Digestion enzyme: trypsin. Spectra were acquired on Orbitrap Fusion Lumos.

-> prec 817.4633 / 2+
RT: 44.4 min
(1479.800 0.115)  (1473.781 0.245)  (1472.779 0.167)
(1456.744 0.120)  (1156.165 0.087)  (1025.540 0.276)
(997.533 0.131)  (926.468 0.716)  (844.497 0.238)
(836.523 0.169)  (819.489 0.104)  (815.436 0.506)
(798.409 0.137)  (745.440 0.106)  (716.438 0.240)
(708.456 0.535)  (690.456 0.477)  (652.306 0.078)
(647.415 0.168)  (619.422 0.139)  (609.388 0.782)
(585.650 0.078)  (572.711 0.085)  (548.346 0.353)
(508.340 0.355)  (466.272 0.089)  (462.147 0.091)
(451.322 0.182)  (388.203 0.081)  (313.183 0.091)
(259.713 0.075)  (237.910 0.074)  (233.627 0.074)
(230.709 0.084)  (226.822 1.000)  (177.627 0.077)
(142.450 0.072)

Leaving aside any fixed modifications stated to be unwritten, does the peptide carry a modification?
Yep: a TMTpro tag on the N-terminus, trioxidation on C4 and a TMTpro tag on K9.

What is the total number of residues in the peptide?
The peptide has 9 residues.

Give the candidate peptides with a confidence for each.
[TMTpro]-SRVC[Trioxidation]QVTGK[TMTpro] (90%)

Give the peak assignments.
y3 at 609.39; b5 at 926.47; y4 at 708.46; y2 at 508.34; b2 at 548.35; b6 at 1025.54; y1 at 451.32; y5 at 836.52; b3 at 647.42; a3 at 619.42; b4 at 798.41; y5-NH3 at 819.49

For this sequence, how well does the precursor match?
The calculated m/z is 817.4630, so the error is +0.4 ppm.

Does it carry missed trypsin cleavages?
Missed after R2; count 1.

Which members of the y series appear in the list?
y1, y2, y3, y4 and y5.

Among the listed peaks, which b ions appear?
b2, b3, b4, b5 and b6.